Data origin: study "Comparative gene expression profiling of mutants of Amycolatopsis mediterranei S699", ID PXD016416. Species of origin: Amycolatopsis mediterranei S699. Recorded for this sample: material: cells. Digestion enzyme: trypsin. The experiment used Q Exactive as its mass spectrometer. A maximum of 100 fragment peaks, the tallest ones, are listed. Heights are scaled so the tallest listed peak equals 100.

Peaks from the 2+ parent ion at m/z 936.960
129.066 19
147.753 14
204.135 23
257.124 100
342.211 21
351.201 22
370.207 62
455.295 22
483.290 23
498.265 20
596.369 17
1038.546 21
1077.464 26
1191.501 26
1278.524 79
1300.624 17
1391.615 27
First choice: GAQLLLSNGGGYDEFFGK 90%
Calculated mass: 1871.9054 Da; Cleavages seen: 8 of 17; Source protein: Metal ABC transporter periplasmic protein (RAM_44635, A0A9R0UDR5); Neutral mass: 1871.905 Da
Assigned peaks: 129.066 b(2), 204.135 y(2), 257.124 b(3), 342.211 a(4), 351.201 y(3), 370.207 b(4), 455.295 a(5), 483.290 b(5), 498.265 y(4), 596.369 b(6)